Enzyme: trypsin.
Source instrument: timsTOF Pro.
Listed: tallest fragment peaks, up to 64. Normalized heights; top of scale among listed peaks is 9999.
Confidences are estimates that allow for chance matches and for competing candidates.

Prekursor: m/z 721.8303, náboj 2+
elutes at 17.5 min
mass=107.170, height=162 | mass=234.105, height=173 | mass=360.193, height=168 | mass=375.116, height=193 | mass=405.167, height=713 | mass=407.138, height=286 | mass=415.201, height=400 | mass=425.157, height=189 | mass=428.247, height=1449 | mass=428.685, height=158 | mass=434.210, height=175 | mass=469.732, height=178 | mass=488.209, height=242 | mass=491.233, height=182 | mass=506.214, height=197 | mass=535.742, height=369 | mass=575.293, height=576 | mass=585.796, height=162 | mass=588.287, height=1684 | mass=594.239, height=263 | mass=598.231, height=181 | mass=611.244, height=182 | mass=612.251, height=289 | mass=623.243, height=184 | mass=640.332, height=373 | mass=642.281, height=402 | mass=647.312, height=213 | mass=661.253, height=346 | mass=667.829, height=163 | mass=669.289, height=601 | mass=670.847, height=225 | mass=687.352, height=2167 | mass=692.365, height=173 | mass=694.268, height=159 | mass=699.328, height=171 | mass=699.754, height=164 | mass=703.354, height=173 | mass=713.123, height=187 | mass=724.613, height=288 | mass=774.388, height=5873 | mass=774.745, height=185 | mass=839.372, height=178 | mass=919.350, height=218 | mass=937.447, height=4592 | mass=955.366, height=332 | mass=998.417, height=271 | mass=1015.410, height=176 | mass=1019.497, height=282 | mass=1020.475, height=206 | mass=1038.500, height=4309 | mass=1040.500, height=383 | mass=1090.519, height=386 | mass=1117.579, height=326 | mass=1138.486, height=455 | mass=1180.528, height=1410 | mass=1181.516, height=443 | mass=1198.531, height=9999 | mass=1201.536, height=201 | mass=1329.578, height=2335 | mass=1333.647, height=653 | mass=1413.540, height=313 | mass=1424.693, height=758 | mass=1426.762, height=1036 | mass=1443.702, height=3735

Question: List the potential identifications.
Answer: IMC[Carbamidomethyl]TYSVC[Carbamidomethyl]PSPK
Reliability: 0.99

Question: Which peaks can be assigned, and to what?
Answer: 1198.531 -> y10, 774.388 -> y7, 937.447 -> y8, 1038.500 -> y9, 1329.578 -> y11, 687.352 -> y6, 588.287 -> y5, 428.247 -> y4, 1180.528 -> y10-H2O, 405.167 -> b3, 669.289 -> b5, 1181.516 -> y10-NH3, 488.209 -> b4-H2O, 1020.475 -> y9-H2O, 506.214 -> b4, 1015.410 -> b8

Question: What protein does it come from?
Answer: Tubulin beta chain (AM587_10007958, W2III5), residues 163 to 174 (other genes whose proteins hold it: 51).

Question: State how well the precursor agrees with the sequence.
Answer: The error is +3.9 ppm, given a calculated m/z of 721.8275.

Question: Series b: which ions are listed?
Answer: b3, b4, b5 and b8.

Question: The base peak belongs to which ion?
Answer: m/z 1198.531 is identified as y10, representing the last 10 residues (CTYSVCPSPK), charge 1+.